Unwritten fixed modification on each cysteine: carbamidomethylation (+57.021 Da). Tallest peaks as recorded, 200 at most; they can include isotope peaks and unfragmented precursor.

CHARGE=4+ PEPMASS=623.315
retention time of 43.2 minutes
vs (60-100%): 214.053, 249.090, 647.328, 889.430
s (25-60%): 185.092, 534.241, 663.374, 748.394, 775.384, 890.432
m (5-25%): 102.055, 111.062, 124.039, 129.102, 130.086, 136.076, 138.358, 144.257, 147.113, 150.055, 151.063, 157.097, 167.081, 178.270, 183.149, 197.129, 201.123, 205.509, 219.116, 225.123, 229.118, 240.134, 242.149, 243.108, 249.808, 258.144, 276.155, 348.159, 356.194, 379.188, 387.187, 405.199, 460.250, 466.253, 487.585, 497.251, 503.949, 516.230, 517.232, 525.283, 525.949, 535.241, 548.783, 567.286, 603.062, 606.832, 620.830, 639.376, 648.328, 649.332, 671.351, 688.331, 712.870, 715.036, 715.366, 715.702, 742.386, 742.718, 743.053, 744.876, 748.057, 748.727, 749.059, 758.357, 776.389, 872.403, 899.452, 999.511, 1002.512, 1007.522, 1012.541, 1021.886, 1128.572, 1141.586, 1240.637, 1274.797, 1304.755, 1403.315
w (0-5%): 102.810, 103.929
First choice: TM(ox)VEAADREKVELLNQLEEEK
Probability correct: 0.99
Explained intensity: 59%
Bonds covered: 12 of 20
Protein match: CAP-Gly domain-containing linker protein 1 (CLIP1, P30622)
Taxon: Homo sapiens
Order not shown by the fragments: T1-M2, A5-E12
Peaks accounted for:
249.090,b2
889.430,y7
647.328,y5
534.241,y4
748.394,y19(3+) iso1
185.092,b2-64
775.384,y6
890.432,y7 iso1
748.057,y19(3+)
749.059,y19(3+) iso3
258.144,y2-18
748.727,y19(3+) iso2
242.149,internal-QL
229.118,internal-VE
758.357,y6-17
387.187,y3-18
276.155,y2
648.328,y5 iso1
516.230,y4-18
405.199,y3
1002.512,y8
688.331,b12(2+)
147.113,y1
744.876,b13(2+)
201.123,internal-VE-28
1007.522,y17(2+)
535.241,y4 iso1
130.086,y1-17
243.108,internal-NQ
348.159,b3
715.036,y18(3+)
776.389,y6 iso1
517.232,y4-18 iso1
872.403,b8-18
129.102,y1-18
379.188,y6-18(2+)
649.332,y5 iso2
715.702,y18(3+) iso2
356.194,internal-LNQ
715.366,y18(3+) iso1
102.055,immonium E

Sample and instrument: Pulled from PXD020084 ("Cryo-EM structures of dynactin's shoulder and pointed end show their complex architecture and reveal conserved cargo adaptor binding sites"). The analysed material came from Homo sapiens. Recorded for this sample: run type: fraction series; material: purified dynactin complex from brain; treatment: BS3 crosslinking; dose: 1.5 mM BS3; time: 2 hours crosslinking at 4 °C; extract: strong cation exchange crosslink enrichment; fraction: SCX fractions 20-21. The sample was digested using trypsin. Spectrometer: Orbitrap Fusion Lumos.